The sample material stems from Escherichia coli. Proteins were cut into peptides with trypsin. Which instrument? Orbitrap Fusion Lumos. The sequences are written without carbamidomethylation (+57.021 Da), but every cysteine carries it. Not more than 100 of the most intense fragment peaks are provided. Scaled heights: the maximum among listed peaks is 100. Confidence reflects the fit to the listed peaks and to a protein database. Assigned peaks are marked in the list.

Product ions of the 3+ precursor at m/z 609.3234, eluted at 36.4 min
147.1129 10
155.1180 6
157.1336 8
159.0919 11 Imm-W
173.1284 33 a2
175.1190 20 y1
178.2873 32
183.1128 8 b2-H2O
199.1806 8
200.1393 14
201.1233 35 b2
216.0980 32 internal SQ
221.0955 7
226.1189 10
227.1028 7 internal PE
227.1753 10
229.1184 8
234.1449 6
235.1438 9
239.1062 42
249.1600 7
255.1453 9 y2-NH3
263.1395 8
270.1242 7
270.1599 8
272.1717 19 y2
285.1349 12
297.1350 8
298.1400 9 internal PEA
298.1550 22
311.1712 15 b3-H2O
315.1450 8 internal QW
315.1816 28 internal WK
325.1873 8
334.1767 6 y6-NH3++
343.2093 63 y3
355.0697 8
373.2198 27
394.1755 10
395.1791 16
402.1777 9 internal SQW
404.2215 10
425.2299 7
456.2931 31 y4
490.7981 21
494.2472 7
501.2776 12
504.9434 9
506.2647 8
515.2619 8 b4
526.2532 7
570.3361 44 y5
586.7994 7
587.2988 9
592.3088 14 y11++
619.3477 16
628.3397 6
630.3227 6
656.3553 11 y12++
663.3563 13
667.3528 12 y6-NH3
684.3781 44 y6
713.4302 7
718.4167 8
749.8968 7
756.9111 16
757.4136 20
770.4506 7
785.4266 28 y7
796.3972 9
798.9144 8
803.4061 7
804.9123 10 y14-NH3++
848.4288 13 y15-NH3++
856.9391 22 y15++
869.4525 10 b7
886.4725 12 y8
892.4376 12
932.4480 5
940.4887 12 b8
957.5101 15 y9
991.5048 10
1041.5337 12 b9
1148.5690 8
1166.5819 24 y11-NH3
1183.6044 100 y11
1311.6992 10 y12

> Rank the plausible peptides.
{"ISQWKPEATTNNIAPR": "very strong, 99%"}

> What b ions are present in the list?
b2, b4, b7, b8 and b9.

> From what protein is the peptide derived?
Octanoyltransferase (lipB, P60721), residues 179 to 194.

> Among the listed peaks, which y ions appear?
y1, y2, y3, y4, y5, y6, y7, y8, y9, y11, y12 and y15.

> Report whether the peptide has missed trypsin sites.
There are none.